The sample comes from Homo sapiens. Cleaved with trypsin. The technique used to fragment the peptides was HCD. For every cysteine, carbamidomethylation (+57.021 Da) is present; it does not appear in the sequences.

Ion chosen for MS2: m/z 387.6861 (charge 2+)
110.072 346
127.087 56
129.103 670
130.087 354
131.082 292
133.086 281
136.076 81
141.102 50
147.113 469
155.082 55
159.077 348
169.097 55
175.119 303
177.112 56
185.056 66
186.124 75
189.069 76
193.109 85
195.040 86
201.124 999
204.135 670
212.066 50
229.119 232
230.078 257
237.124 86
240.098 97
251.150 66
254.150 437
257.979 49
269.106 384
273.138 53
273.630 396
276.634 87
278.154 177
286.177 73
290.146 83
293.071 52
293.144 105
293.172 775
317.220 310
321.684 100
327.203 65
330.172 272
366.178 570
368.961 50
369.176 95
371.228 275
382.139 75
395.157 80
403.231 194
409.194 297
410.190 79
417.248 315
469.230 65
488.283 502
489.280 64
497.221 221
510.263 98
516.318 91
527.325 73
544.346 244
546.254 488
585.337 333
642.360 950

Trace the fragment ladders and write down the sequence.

The precursor is at m/z 387.6861, its charge is 2+, and its neutral mass is 773.358 Da.

The y-ion series, read from the C-terminus, with a start of 19.018 (water plus a proton):
y1 147.113: +128.095 = K
y2 278.154: +131.041 = M
y3 409.194: +131.040 = M
y4 546.254: +137.060 = H
Gap between the last y ion and the whole peptide (MH+): 228.11 = a gap consistent with D + L/I, or E + V, or M + P

b ladder as read from the N-terminus, with a proton (1.007) as the base:
b2 229.119: +228.112 = a gap consistent with D + L/I, or E + V, or M + P
b3 366.178: +137.059 = H
b4 497.221: +131.043 = M
Last b ion to whole peptide (MH+, less water): 259.13 = a gap consistent with K + M

Result: [228.112 Da]HMMK, incomplete where a mass is shown.

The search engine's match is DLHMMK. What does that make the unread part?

Gap 228.112 -> DL (228.111)
The peptide's calculated mass is 773.356 Da.

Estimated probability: 98%
Assignments: Imm-H (110.072); y_1-H2O (129.103); y_1-NH3 (130.087); y_1 (147.113); a_2 (201.124); b_2 (229.119); y_4++ (273.630); y_2 (278.154); y_5++ (330.172); b_3 (366.178); y_3 (409.194); b_4 (497.221); y_4 (546.254)